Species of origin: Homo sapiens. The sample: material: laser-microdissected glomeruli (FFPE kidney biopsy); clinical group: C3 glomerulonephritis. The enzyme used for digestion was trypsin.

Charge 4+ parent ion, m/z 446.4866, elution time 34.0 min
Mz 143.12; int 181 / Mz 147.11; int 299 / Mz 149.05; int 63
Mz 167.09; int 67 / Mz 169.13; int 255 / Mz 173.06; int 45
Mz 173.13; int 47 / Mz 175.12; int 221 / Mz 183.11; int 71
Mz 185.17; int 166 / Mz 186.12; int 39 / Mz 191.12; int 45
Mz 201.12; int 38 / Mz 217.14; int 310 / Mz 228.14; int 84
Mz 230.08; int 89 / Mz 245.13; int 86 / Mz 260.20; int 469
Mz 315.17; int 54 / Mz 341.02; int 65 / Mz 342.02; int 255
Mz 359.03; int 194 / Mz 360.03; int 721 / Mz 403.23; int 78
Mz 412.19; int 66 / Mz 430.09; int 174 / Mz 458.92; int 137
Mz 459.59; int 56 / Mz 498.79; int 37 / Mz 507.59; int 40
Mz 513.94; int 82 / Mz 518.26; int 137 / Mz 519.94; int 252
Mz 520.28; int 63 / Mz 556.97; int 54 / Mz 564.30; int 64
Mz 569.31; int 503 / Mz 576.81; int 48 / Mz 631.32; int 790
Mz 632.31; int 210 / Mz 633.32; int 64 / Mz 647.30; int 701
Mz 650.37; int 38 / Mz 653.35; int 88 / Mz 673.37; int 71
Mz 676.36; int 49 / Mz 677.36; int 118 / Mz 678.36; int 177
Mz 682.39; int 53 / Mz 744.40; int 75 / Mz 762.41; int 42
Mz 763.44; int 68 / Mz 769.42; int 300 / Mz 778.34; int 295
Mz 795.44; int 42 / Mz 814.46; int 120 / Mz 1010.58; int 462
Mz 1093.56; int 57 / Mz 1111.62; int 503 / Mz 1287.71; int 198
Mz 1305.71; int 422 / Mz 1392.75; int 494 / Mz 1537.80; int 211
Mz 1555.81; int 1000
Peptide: GGIYSH[Carbamidomethyl]TPVSLGRPER (fairly confident, 85%)
Precursor mass error: +0.0 ppm
Bond coverage: 8 of 15
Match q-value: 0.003
Stretches of unproven order: P8-V9, S10-E15
Annotated peaks:
y1: 175.12
y7: 814.46
y9: 1010.58
y10: 1111.62
y11: 1305.71
y11 2+: 653.35
y12: 1392.75
y13: 1555.81
y14 3+: 556.97
b3: 228.14
y11-H2O: 1287.71
y13-H2O: 1537.80